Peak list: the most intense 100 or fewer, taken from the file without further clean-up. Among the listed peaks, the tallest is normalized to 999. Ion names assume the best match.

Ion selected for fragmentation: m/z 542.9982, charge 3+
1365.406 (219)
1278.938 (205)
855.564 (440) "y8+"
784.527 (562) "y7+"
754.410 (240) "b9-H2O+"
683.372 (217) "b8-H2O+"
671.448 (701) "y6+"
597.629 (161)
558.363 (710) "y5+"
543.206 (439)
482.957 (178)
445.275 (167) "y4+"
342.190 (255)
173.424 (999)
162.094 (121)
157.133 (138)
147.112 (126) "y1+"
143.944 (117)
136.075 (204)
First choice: TSALLGASAALLLNAIK
How sure: 90%
Chemical formula: C73H131N19O22 | Calculated mass: 1625.9716 Da | Precursor mass error: +0.7 ppm | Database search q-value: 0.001 | Residues whose order the peaks leave open: T1-A9, N14-I16

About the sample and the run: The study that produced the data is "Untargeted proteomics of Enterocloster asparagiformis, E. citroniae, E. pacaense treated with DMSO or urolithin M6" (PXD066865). Recorded for this sample: material: cell lysate; treatment: vehicle (DMSO); time: 4 h. Protease used: trypsin. Acquisition instrument: Orbitrap Fusion.